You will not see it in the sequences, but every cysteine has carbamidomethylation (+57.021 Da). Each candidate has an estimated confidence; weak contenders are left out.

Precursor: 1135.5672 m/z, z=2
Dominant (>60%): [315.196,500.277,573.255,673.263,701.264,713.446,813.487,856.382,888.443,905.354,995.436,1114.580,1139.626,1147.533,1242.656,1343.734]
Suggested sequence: TTPS(ph)IIAYTQDGETLVGQPAK
Match probability: 20%
Close rivals: TT(ph)PSIIAYTQDGETLVGQPAK [15%]; T(ph)TPSIIAYTQDGETLVGQPAK [10%]; TTPSIIAY(ph)TQDGETLVGQPAK [10%]
The site of the modification is ambiguous.
Ions assigned (first sequence):
- y5, 500.277
- y8, 813.487
- y11, 1114.580
- y12, 1242.656

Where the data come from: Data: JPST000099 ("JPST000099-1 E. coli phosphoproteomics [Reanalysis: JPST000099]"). The sample analysed here came from Escherichia coli. Recorded for this sample: extract: phosphopeptide enrichment. The proteins were cleaved with trypsin. Run on TripleTOF 5600.